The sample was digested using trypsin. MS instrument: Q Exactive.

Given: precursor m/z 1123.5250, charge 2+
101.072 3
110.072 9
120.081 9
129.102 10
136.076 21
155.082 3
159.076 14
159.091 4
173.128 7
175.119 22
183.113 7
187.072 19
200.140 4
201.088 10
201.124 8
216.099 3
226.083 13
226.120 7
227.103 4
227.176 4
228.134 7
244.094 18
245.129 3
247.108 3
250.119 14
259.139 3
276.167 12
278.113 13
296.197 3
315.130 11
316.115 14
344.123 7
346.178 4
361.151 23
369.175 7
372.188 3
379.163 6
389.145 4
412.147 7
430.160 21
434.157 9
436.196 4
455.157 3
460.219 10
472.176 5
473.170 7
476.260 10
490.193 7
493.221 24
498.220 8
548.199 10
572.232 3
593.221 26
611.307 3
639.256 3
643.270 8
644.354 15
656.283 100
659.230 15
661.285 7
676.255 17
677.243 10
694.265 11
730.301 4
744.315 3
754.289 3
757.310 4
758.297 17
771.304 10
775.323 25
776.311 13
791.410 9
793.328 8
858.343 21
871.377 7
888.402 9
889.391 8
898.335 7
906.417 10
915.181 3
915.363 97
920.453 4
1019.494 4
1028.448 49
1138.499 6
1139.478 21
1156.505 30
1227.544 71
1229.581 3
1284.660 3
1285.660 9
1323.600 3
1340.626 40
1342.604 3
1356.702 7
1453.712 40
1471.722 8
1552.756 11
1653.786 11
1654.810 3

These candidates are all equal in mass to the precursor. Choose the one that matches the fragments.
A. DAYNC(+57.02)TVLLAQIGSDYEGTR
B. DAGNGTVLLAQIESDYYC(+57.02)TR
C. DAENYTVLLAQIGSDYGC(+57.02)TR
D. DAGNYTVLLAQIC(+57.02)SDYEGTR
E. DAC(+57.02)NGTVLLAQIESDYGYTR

Choose C, DAENYTVLLAQIGSDYGC(+57.02)TR.

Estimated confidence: 99%
Fragment annotation: {"656.283": "y5", "915.363": "y8", "1227.544": "y11", "1028.448": "y9", "1340.626": "y12", "1453.712": "y13", "1156.505": "y10", "593.221": "b5", "775.323": "b7-H2O", "493.221": "y4", "361.151": "internal NYT-H2O", "175.119": "y1", "136.076": "imm Y", "1139.478": "y10-NH3", "858.343": "y7", "430.160": "b4", "187.072": "b2", "244.094": "internal EN", "676.255": "b6-H2O", "250.119": "internal NY-CO", "159.076": "a2", "316.115": "b3", "776.311": "b7-NH3", "278.113": "internal NY", "226.083": "internal EN-H2O", "276.167": "y2", "694.265": "b6", "315.130": "internal AEN", "677.243": "b6-NH3", "771.304": "y6", "906.417": "b8", "201.088": "internal AE", "888.402": "b8-H2O", "793.328": "b7", "889.391": "b8-NH3", "201.124": "internal TV", "412.147": "b4-H2O", "183.113": "internal TV-H2O", "898.335": "y8-NH3", "173.128": "internal TV-CO", "379.163": "internal NYT", "1138.499": "y10-H2O", "1019.494": "b9", "436.196": "y3", "227.176": "internal LL", "216.099": "internal EN-CO", "639.256": "y5-NH3", "1323.600": "y12-NH3", "259.139": "y2-NH3", "101.072": "imm Q", "754.289": "y6-NH3"}